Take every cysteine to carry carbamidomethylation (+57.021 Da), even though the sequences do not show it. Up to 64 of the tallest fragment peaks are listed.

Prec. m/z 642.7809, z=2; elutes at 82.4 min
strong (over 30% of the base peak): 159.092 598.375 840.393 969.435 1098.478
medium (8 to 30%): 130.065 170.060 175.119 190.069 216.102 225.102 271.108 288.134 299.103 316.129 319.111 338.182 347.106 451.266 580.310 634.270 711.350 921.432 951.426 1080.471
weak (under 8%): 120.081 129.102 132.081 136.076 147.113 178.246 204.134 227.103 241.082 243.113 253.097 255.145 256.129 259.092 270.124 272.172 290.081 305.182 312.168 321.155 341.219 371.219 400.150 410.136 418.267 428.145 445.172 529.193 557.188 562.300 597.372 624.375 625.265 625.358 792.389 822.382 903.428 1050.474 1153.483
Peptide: WQ(+0.98)EEMELYR - very strong, 99%
Mods: deamidation on Q2; Monoisotopic mass: 1283.5492 Da; Precursor error: -1.5 ppm; Backbone bonds with an ion: 8 of 8; From protein: Apolipoprotein A-I (APOA1, P02647); Taxon: Homo sapiens; Precursor neutral mass: 1283.547 Da; Residues the ladder does not order: none
Peak labels:
Imm-Y: 136.076
Imm-W: 159.092
y1: 175.119
int Q(+0.98)E-H2O: 241.082
int Q(+0.98)E: 259.092
a2: 288.134
b2-NH3: 299.103
b2: 316.129
y2-NH3: 321.155
y2: 338.182
b3-NH3: 428.145
b3: 445.172
y3: 451.266
b4-NH3: 557.188
y4-H2O: 562.300
y4: 580.310
p-NH3^2+: 634.270
y5: 711.350
y6-H2O: 822.382
y6: 840.393
y7-H2O: 951.426
y7: 969.435
y8-H2O: 1080.471
y8: 1098.478

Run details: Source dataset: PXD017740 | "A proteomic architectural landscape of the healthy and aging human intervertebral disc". Organism of origin: Homo sapiens. Experimental condition: material: intervertebral disc; extract: 4M guanidine hydrochloride extract, tryptic peptides; fraction: high pH reversed-phase fraction 2. The peptides come from proteins digested with trypsin. The instrument was Orbitrap Fusion Lumos, and the fragmentation method was HCD.